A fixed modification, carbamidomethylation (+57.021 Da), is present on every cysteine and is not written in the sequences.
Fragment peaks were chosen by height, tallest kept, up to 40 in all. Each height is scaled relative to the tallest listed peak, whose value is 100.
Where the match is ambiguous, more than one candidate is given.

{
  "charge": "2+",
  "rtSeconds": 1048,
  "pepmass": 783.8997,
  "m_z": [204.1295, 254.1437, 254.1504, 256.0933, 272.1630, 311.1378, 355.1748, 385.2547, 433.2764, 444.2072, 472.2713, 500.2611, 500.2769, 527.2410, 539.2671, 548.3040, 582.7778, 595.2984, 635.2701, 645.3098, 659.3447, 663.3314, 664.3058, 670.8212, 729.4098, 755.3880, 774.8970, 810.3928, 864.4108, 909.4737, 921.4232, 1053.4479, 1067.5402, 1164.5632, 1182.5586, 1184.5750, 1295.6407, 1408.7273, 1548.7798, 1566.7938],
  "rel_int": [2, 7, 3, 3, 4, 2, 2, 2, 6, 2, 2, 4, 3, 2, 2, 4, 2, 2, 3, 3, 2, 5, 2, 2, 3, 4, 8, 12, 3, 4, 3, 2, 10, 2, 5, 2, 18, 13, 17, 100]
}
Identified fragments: {"433.2764": "y4", "548.3040": "y5 +D", "663.3314": "y6 +D", "810.3928": "y7 +F", "909.4737": "y8 +V", "1067.5402": "y10 +GT", "1182.5586": "y11 +D", "1295.6407": "y12 +L", "1408.7273": "y13 +L", "755.3880": "y14++ +T", "272.1630": "b3 +GTL", "500.2769": "b5 +LD", "645.3098": "y6-H2O", "1164.5632": "y11-H2O", "582.7778": "y11-H2O++", "254.1504": "b3-H2O", "774.8970": "prec-H2O++", "1566.7938": "prec"}
Shortlist: {"GTLLDGTVFDDTKGK": "99%"}
Modifications: none | Formula: C68H111N17O25 | Share of listed intensity explained: 75% | Bonds covered: 10 of 14 | Source protein: Peptidyl-prolyl cis-trans isomerase (Amuc_1282, B2URM2) | Measured neutral mass: 1565.785 Da

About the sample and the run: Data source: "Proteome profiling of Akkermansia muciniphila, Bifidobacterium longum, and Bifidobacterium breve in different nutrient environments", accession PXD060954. Source organism: Akkermansia muciniphila ATCC BAA-835. The sample: strain: ATCC BAA-835; treatment: monoculture; medium: BHI base medium; material: cell pellet; time: 24 h. Peptides were generated by digestion with trypsin. Measurements were performed with timsTOF Pro as the instrument.